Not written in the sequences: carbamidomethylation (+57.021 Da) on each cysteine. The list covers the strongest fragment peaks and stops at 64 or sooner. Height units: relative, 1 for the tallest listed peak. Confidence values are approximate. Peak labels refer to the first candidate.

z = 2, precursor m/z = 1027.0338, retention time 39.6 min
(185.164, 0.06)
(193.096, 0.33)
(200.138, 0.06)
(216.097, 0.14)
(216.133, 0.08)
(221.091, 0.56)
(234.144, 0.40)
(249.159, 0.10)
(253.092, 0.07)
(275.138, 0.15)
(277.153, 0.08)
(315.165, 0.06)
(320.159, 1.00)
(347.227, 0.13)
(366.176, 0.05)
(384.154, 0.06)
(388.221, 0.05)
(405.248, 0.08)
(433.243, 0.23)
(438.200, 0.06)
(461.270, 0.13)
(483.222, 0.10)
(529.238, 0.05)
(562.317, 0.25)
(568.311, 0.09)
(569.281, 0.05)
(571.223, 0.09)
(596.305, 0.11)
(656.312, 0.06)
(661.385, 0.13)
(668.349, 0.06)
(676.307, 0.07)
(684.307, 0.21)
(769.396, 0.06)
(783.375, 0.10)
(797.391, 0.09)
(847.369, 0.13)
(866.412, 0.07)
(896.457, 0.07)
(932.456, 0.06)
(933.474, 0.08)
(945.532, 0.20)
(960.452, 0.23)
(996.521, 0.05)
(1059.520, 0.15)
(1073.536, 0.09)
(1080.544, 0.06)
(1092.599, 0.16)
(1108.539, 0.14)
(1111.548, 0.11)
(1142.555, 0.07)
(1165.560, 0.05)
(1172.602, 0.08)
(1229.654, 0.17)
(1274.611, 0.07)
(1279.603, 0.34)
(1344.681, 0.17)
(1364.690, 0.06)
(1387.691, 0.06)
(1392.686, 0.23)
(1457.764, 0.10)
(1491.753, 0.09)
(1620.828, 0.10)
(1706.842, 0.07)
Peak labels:
234.14,y2 +SK
347.23,y3 +I
461.27,y4 +N
562.32,y5 +T
661.39,y6 +V
945.53,y9 +GNI
1092.60,y10 +F
1229.65,y11 +H
1344.68,y12 +D
1457.76,y13 +I
1620.83,y14 +Y
221.09,b2 +GY
320.16,b3 +V
433.24,b4 +I
596.31,b5 +Y
1108.54,b9
1165.56,b10 +G
1279.60,b11 +N
1392.69,b12 +I
1491.75,b13 +V
1706.84,b15 +TN
216.13,y2-H2O
193.10,a2
405.25,a4
568.31,a5
1080.54,a9
1364.69,a12
216.10,int. TN
249.16,int. IY-CO
253.09,int. DH
277.15,int. IY
315.17,int. VTN
366.18,int. IDH
529.24,int. YIDH
Putative IDs:
- GYVIYIDHFGNIVTNISK (0.99)
Modified residues: none; Chemical formula: C96H145N23O27; Mass error: -7.3 ppm; Matched intensity: 69%; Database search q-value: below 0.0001; Taxon: Flavobacterium johnsoniae

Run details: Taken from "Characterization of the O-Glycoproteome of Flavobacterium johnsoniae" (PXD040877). The sample originates from Flavobacterium johnsoniae UW101. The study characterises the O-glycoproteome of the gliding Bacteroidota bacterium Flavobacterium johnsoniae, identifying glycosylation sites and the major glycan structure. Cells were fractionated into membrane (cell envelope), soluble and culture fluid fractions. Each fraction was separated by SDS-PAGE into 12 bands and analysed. The sample: strain: UW101; material: soluble fraction; extract: SDS-PAGE gel bands, trypsin digest. Protein cleavage by trypsin. The measurements were made on Orbitrap Fusion Lumos.